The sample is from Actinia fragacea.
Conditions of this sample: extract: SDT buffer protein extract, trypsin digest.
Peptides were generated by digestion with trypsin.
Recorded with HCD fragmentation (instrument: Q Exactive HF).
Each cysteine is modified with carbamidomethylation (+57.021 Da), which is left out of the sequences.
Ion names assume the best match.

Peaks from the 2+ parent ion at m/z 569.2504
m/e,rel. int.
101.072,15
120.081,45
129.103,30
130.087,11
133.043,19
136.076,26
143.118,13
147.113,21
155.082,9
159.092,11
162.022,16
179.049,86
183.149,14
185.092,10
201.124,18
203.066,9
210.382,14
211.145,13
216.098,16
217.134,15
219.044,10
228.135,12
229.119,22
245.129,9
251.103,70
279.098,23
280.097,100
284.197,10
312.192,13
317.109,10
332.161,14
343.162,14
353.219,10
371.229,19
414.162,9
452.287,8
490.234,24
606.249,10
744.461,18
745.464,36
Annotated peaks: 179.049 = y1; 280.097 = y2; 490.234 = y4; 203.066 = b2; 317.109 = b3; 414.162 = b4; 312.192 = internal PIT; 332.161 = internal PFS; 120.081 = immonium F; 133.043 = immonium C(cam)
Putative IDs:
1. SDNPFSPITC (very strong)
Modifications: only the fixed ones | Monoisotopic mass: 1136.4808 Da | Precursor error: +4.8 ppm | From protein: Gelsolin-like protein 1 isoform X1 (LOC116300252, A0A6P8IE70) | Location: 346-355 | Precursor neutral mass: 1136.486 Da | Stretches of unproven order: S1-D2, F5-S6, P7-I8